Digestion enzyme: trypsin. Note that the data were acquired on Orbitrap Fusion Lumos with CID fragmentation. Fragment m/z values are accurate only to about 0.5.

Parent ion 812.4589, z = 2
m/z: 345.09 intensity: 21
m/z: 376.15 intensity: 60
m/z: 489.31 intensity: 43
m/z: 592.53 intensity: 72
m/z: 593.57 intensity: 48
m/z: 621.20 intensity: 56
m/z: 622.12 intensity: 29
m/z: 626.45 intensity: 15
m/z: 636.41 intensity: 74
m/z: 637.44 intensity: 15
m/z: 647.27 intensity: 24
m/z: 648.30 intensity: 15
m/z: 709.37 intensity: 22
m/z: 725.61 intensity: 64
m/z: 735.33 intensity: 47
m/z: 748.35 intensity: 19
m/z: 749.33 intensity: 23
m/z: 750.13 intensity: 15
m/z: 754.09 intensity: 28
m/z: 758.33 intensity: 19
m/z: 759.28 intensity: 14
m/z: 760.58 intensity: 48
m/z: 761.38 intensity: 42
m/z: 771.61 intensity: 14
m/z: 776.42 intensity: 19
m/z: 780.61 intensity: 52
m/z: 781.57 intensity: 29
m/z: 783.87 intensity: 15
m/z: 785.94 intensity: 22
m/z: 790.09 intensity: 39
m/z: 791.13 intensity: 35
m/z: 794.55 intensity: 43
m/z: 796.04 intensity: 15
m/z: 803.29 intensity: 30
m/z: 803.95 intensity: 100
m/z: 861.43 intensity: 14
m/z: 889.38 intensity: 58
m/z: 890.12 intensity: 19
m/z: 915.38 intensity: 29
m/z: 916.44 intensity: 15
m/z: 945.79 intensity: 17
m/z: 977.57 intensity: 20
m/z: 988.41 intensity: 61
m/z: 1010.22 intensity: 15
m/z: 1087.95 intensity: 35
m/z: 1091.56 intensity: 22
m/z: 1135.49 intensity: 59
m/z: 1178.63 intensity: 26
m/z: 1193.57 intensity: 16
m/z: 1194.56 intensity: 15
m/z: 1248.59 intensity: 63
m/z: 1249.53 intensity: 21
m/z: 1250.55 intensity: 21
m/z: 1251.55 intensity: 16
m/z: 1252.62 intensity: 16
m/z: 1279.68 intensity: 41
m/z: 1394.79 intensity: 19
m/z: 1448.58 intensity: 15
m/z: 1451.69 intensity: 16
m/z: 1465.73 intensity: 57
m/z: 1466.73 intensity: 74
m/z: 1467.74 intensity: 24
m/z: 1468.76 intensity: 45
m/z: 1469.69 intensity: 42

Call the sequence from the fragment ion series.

Given a precursor m/z of 812.4589 and a charge of 2+, the neutral mass equals 1622.903 Da.

For the y series, read from the C-terminus and start from water plus a proton (19.018):
y1 376.15: +357.13 = K(+229.16)
y2 489.31: +113.16 = L/I
y3 636.41: +147.10 = F
y4 735.33: +98.92 = V
y6 977.57: +242.24 = a gap (could be E + L/I, or N + Q, in either order)
y7 1091.56: +113.99 = N
y8 1178.63: +87.07 = S
y9 1279.68: +101.05 = T
Taking the last y ion from MH+ leaves 344.23 = D with the terminal +229.16

Series: b; read from: N-terminus; start: a proton (1.007):
b1 345.09: +344.08 = D with the terminal +229.16
b(n) 647.27: +302.18 = a gap, not read here
b(n) 889.38: +242.11 = a gap (could be E + L/I, or N + Q, in either order)
b(n) 988.41: +99.03 = V
b(n) 1135.49: +147.08 = F
b(n) 1248.59: +113.10 = L/I
MH+ - H2O - last b ion: 357.31 = K(+229.16)

Result: (tmt)-DTSN<gap 242.11>VFLK(tmt), incomplete where a mass is shown. Each L may be isoleucine.

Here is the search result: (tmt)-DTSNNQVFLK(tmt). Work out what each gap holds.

Gap 242.11 -> NQ (242.102)
Peptide mass: 1622.903 Da (calculated).

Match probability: 0.99
Assigned peaks:
m/z 636.41: y3+
m/z 1248.59: b9+
m/z 988.41: b7+
m/z 376.15: y1+
m/z 1135.49: b8+
m/z 889.38: b6+
m/z 735.33: y4+
m/z 489.31: y2+
m/z 1279.68: y9+
m/z 803.29: parent-H2O++
m/z 1178.63: y8+
m/z 647.27: b4+
m/z 1091.56: y7+
m/z 1249.53: b9+ iso1
m/z 345.09: b1+
m/z 977.57: y6+
m/z 637.44: y3+ iso1
m/z 861.43: a6+